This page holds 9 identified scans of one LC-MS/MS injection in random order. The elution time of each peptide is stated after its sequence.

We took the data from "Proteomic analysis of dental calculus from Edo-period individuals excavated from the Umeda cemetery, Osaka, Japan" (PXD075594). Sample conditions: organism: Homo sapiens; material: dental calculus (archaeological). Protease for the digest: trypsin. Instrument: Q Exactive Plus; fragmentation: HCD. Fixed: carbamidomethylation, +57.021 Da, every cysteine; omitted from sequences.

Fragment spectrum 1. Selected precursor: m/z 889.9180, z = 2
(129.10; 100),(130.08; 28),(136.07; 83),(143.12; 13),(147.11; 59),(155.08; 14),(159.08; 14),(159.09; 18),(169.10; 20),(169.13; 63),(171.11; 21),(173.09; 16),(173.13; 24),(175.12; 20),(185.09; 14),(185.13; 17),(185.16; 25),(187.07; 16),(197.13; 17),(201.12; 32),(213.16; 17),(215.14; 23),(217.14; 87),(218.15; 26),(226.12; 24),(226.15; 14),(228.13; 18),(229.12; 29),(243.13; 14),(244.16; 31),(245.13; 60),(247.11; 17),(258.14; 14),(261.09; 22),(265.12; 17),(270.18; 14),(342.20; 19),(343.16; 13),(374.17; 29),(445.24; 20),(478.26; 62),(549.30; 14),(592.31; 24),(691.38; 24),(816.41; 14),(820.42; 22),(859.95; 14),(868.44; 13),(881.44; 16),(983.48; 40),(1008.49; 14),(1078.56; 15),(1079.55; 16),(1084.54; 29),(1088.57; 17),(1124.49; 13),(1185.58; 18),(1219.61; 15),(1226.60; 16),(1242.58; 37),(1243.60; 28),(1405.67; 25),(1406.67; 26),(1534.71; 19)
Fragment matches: 129.10 y1-H2O; 130.08 y1-NH3; 136.07 immonium Y; 147.11 y1; 217.14 a2; 226.15 y2-H2O; 244.16 y2; 245.13 b2; 374.17 b3; 445.24 y4; 592.31 y5; 691.38 y6; 820.42 y7; 983.48 y8; 1084.54 y9; 1185.58 y10; 1242.58 y11; 1405.67 y12; 1406.67 y12 13C; 1534.71 y13
Best match: IMEYGTTYEVFSNPK
P(correct): 99%
Retention time: 89.1 min

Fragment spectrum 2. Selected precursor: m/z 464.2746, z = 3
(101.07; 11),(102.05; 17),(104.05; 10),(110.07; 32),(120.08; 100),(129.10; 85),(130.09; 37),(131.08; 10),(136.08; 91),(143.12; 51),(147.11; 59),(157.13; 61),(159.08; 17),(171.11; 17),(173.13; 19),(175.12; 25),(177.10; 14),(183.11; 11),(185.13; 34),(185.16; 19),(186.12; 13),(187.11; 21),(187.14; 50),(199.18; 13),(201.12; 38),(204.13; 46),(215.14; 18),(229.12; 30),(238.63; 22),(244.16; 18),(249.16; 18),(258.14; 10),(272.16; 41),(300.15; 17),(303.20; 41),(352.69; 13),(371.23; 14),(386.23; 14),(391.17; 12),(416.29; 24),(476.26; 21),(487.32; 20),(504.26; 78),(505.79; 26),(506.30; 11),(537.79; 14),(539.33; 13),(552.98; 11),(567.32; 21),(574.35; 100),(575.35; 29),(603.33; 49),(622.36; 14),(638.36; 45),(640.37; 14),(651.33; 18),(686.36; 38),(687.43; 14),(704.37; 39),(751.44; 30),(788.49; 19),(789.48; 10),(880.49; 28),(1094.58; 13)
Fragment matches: 104.05 immonium M; 129.10 y1-H2O; 130.09 y1-NH3; 147.11 y1; 186.12 y2-H2O; 187.11 y2-NH3; 204.13 y2; 244.16 y5^2+; 272.16 internal ISA; 303.20 y3; 352.69 b6^2+; 371.23 internal SALV; 386.23 y8-NH3^2+; 391.17 b3; 416.29 y4; 476.26 a4; 487.32 y5; 504.26 b4; 539.33 b5-CH4SO; 574.35 y6; 603.33 b5; 640.37 b6-CH4SO; 686.36 b6-H2O; 687.43 y7; 704.37 b6; 788.49 y8
Best match: M(+15.99)RSIVTISALVGK
P(correct): 99%
Retention time: 85.3 min

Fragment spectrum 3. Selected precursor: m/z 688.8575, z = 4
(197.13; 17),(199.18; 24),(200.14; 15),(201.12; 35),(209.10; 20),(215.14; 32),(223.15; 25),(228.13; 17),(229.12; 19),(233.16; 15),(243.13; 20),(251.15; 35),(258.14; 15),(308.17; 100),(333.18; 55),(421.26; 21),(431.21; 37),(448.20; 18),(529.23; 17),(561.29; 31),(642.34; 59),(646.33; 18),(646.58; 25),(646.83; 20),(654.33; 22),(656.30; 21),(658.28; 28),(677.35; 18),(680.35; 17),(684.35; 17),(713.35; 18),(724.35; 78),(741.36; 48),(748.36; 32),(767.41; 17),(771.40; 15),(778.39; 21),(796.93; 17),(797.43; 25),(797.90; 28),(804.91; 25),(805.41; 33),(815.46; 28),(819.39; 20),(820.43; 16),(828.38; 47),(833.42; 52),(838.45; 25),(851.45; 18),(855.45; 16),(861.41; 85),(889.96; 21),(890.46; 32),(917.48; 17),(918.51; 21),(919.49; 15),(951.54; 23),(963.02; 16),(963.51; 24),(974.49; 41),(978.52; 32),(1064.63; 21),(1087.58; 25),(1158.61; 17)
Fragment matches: 200.14 internal NI-CO; 201.12 internal ID-CO; 209.10 internal AH; 215.14 internal IE-CO; 223.15 internal HI-CO; 228.13 internal NI; 229.12 internal ID; 243.13 internal IE; 251.15 internal HI; 258.14 y2-H2O; 308.17 b3; 333.18 y3; 421.26 b4; 431.21 y7^2+; 448.20 y4; 561.29 y5; 642.34 y17^3+; 646.33 y22^4+; 646.58 y22^4+ 13C; 646.83 y22^4+ 13C2; 654.33 internal PNRTAN; 684.35 p-H2O^4+; 713.35 b6; 724.35 y6; 741.36 b13^2+; 797.90 b14^2+; 828.38 b7; 833.42 b15^2+; 861.41 y7; 889.96 b16^2+; 890.46 b16^2+ 13C; 963.02 y17^2+; 963.51 y17^2+ 13C; 974.49 y8; 1087.58 y9; 1158.61 y10
Best match: VAHIEYDPNRTANIALLHYIDGEK
P(correct): 99%
Retention time: 97.2 min

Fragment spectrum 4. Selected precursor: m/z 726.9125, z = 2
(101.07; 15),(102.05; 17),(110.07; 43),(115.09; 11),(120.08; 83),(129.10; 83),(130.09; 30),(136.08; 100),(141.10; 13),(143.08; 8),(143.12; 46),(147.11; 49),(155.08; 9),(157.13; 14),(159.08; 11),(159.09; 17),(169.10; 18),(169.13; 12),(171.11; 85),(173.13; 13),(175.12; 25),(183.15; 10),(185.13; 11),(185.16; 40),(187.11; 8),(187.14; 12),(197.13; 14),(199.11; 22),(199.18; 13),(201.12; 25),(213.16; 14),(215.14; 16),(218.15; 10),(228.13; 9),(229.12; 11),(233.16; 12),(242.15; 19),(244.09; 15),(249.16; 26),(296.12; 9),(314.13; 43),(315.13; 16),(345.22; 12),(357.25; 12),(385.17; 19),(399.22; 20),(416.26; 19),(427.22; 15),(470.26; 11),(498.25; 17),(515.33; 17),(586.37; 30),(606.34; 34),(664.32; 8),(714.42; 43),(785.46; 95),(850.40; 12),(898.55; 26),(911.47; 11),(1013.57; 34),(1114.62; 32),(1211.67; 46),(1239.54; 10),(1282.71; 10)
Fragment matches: 101.07 immonium Q; 143.12 a2; 171.11 b2; 175.12 y1; 228.13 internal VAG; 242.15 b3; 296.12 internal PTD-H2O; 314.13 internal PTD; 345.22 y3; 385.17 internal APTD; 416.26 y4; 427.22 internal PTDI; 498.25 internal PTDIA; 515.33 y5; 586.37 y6; 606.34 y12^2+; 714.42 y7; 785.46 y8; 898.55 y9; 1013.57 y10; 1114.62 y11; 1211.67 y12; 1282.71 y13
Best match: AVAPTDIAQAVAGIR
P(correct): 99%
Retention time: 101.3 min

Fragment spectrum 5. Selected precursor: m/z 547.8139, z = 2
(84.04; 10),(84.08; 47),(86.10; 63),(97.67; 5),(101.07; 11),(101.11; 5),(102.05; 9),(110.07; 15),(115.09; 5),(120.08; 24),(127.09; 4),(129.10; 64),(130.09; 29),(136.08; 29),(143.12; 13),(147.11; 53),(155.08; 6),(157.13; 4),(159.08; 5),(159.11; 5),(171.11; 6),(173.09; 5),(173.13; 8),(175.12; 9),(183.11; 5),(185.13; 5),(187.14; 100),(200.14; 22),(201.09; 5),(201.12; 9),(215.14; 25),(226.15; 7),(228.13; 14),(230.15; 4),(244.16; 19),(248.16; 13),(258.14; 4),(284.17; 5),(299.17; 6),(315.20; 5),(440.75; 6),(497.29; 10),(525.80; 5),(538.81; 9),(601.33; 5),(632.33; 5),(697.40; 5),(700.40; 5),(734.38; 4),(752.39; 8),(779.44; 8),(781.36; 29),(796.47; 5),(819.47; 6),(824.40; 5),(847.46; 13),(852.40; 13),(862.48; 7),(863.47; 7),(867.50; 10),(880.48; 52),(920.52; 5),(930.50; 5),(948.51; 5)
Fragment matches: 84.04 immonium E-H2O; 84.08 immonium K-NH3; 86.10 immonium L/I; 101.11 immonium K; 102.05 immonium E; 120.08 immonium F; 129.10 y1-H2O; 130.09 y1-NH3; 147.11 y1; 187.14 a2; 215.14 b2; 230.15 y2-H2O; 248.16 y2; 440.75 y7^2+; 497.29 y8^2+; 538.81 p-H2O^2+; 601.33 b5; 700.40 b6; 779.44 y6; 819.47 a7; 847.46 b7; 862.48 y7-H2O; 880.48 y7; 930.50 b8-H2O; 948.51 b8
Best match: TLTERVFTK
P(correct): 99%
Retention time: 42.2 min

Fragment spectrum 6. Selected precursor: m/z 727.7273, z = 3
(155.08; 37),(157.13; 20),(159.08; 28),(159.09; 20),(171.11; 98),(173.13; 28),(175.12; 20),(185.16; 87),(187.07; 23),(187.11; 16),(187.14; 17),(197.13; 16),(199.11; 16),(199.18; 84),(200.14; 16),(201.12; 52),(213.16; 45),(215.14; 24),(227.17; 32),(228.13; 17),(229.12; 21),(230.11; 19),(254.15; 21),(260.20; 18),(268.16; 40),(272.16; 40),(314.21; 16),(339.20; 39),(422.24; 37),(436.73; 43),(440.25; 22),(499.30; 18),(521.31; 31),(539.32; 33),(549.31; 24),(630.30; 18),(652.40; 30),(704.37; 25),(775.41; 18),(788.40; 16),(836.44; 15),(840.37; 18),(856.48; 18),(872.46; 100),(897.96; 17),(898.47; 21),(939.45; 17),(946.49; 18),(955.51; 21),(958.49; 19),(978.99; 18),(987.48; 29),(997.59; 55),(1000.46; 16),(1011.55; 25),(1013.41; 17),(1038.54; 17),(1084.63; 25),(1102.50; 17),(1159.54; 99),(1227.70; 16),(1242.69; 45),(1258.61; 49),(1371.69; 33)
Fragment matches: 171.11 b2; 254.15 b3-H2O; 268.16 internal PGL; 272.16 b3; 314.21 internal TVL; 339.20 internal PGLA; 436.73 y8^2+; 440.25 internal PGLAT; 521.31 b6-H2O; 539.32 b6; 704.37 y6; 775.41 y7; 872.46 y8; 897.96 y18-H2O^2+; 898.47 y18-NH3^2+; 946.49 y19-H2O^2+; 955.51 y19^2+; 987.48 y9; 1102.50 y10; 1159.54 y11; 1258.61 y12; 1371.69 y13
Best match: GITPGLATVLVGDDPASHAYVK
P(correct): 90%
Retention time: 102.0 min

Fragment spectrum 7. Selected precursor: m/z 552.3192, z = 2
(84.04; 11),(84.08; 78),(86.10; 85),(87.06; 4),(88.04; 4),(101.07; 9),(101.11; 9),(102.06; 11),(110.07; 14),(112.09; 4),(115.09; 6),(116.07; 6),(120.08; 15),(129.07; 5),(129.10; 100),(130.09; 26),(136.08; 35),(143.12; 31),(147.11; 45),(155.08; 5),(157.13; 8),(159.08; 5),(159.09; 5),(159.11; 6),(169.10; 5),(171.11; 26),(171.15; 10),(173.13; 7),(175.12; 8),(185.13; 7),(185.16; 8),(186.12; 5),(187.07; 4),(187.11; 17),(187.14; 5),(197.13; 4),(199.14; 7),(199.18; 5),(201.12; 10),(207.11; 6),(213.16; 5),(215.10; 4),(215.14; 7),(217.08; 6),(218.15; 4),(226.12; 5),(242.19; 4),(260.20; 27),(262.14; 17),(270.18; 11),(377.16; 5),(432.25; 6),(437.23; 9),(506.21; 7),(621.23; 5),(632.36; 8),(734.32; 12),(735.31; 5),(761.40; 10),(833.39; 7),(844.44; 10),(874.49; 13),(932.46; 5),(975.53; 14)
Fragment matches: 84.04 immonium E-H2O; 84.08 immonium K-NH3; 86.10 immonium L/I; 88.04 immonium D; 101.11 a1; 102.06 immonium E; 129.10 y1-H2O; 130.09 y1-NH3; 147.11 y1; 242.19 y2-H2O; 260.20 y2; 432.25 y4; 632.36 y6; 761.40 y7; 844.44 b8; 874.49 y8; 975.53 y9
Best match: KTIESLGDLK
P(correct): 99%
Retention time: 48.8 min

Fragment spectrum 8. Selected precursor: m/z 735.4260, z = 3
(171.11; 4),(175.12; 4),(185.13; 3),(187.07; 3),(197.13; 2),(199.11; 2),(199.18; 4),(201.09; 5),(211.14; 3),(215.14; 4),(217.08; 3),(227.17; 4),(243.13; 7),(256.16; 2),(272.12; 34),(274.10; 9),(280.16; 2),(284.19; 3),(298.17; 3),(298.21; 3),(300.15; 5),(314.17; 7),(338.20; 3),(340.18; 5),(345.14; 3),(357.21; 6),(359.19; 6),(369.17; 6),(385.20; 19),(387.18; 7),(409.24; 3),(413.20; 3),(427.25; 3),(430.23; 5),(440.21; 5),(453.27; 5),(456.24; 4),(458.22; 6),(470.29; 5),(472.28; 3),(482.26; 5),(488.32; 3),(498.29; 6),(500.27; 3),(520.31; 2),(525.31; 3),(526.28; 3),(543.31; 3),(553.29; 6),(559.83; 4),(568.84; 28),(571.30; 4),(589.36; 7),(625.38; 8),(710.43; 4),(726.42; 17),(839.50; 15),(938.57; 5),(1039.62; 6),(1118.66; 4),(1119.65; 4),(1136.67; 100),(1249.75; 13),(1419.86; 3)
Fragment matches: 171.11 internal GL; 175.12 y1; 185.13 internal LA; 187.07 internal EG; 199.11 internal PT; 199.18 internal LL-CO; 201.09 internal AE; 211.14 internal LP; 215.14 internal EL-CO; 217.08 internal SE; 227.17 internal LL; 243.13 internal EL; 272.12 b3; 274.10 internal SEG; 280.16 internal PTV-H2O; 284.19 internal GLL; 298.17 internal PTV; 298.21 internal LLA; 300.15 internal EGL; 314.17 internal AEL; 345.14 internal ASEG; 357.21 a4; 385.20 b4; 387.18 internal SEGL; 427.25 internal AELL; 470.29 a5; 488.32 y4; 498.29 b5; 520.31 y9^2+; 559.83 y10-H2O^2+; 568.84 y10^2+; 589.36 y5; 625.38 y11^2+; 710.43 y13^2+; 726.42 y6; 839.50 y7; 938.57 y8; 1039.62 y9; 1118.66 y10-H2O; 1119.65 y10-NH3; 1136.67 y10; 1249.75 y11; 1419.86 y13
Best match: AAELLASEGLLPTVLHTSLLR
P(correct): 99%
Retention time: 121.0 min

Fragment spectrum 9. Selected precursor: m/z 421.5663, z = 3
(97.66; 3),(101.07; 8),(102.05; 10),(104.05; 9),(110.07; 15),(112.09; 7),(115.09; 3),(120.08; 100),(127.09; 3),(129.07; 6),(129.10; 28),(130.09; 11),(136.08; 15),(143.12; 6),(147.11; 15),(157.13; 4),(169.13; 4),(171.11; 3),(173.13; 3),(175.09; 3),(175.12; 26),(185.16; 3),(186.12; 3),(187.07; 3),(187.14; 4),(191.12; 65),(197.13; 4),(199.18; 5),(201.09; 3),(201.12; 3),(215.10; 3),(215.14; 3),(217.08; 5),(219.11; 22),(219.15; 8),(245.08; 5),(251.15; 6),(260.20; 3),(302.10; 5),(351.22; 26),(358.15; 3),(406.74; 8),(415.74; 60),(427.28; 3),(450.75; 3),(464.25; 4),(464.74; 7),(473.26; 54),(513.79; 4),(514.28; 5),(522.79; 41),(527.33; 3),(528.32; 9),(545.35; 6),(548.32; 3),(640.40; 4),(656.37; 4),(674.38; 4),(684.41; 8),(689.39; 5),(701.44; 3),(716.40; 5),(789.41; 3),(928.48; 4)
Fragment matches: 102.05 immonium E; 112.09 immonium R-NH3; 120.08 immonium F; 173.13 internal VT-CO; 175.12 y1; 187.07 internal EG; 187.14 internal TL-CO; 191.12 a2; 197.13 internal TL-H2O; 201.12 internal VT; 215.10 internal VD; 215.14 internal TL; 217.08 internal DE-CO; 219.11 b2; 245.08 internal DE; 302.10 internal DEG; 351.22 y6^2+; 406.74 y7-H2O^2+; 415.74 y7^2+; 427.28 y3-NH3; 464.25 y8-H2O^2+; 464.74 y8-NH3^2+; 473.26 y8^2+; 513.79 y9-H2O^2+; 514.28 y9-NH3^2+; 522.79 y9^2+; 528.32 y4-NH3; 545.35 y4; 684.41 y6-NH3; 701.44 y6; 928.48 y8-NH3
Best match: AFVDEGVTLRR
P(correct): 99%
Retention time: 56.4 min